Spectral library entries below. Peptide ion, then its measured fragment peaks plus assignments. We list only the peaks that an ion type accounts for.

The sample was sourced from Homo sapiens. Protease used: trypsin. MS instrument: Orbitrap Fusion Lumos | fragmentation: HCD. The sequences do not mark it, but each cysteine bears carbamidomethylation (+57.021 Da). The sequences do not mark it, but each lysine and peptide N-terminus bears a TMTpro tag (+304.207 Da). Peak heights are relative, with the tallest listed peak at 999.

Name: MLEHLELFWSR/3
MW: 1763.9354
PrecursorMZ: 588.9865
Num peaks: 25
110.071 754 imm. H
120.081 190 imm. F
159.092 107 imm. W
175.119 130 y1
215.138 71 internal LE-28
223.155 105 internal HL-28
243.132 75 internal LE
251.150 73 internal HL
262.151 93 y2
334.155 69 internal FW
408.224 749 b4^2
436.255 332 b1
464.765 85 b5^2
529.288 171 b6^2
544.285 73 y8^2
549.340 258 b2
585.829 59 b7^2
595.298 248 y4
650.386 100 a3
678.382 999 b3
708.382 284 y5
815.441 89 b4
819.413 99 y6-18
837.425 531 y6
950.508 401 y7
Confidence: 0.99

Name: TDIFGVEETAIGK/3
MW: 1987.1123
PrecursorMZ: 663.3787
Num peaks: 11
120.081 136 imm. F
451.320 267 y1
508.341 964 y2
521.289 174 b2
621.425 418 y3
634.373 368 b3
692.463 153 y4
781.441 298 b4
838.463 999 b5
937.531 558 b6
1066.574 137 b7
Confidence: 0.99

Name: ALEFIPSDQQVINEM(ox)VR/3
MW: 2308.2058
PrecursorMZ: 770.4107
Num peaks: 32
120.081 223 imm. F
175.119 56 y1
282.108 50 internal PSD-18
300.119 75 internal PSD
376.252 139 b1
428.177 133 internal PSDQ
489.336 98 b2
550.265 46 y4
556.236 111 internal PSDQQ
590.383 43 a3
600.309 122 y5-64
618.378 646 b3
664.308 172 y5
684.350 50 y12-64^2
707.835 43 y12-17^2
713.393 231 y6-64
716.348 76 y12^2
737.452 165 a4
765.447 999 b4
777.392 258 y6
812.462 177 y7-64
850.536 127 a5
876.460 162 y7
878.530 608 b5
940.520 107 y8-64
1004.518 81 y8
1068.579 69 y9-64
1183.607 44 y10-64
1270.638 79 y11-64
1334.637 44 y11
1367.690 293 y12-64
1431.690 115 y12
Confidence: 0.99

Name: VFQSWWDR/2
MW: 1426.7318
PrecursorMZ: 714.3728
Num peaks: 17
120.081 252 imm. F
159.092 471 imm. W
175.119 999 y1
305.214 156 intact tag
376.288 214 a1
404.283 512 b1
459.198 149 y3-17
551.352 147 b2
662.303 105 y4
679.410 198 b3
748.431 133 b4-18
766.441 344 b4
924.526 117 a5
934.510 117 b5-18
952.520 153 b5
1024.461 471 y7
1253.616 201 b7
Confidence: 0.99

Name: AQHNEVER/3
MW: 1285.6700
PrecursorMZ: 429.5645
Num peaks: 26
110.071 999 imm. H
158.092 63 y1-17
175.119 401 y1
226.082 55 internal NE-18
244.092 88 internal NE
252.109 42 internal HN
287.135 91 y2-17
304.161 106 y2
305.214 80 intact tag
321.188 106 b3^2
348.257 113 a1
376.251 569 b1
378.210 76 b4^2
392.190 80 y6^2
403.229 242 y3
442.731 63 b5^2
447.707 38 y7-17^2
476.315 122 a2
504.310 719 b2
514.262 71 y4-18
532.272 207 y4
629.288 169 y5-17
646.315 584 y5
766.347 62 y6-17
783.374 186 y6
911.432 47 y7
Confidence: 0.99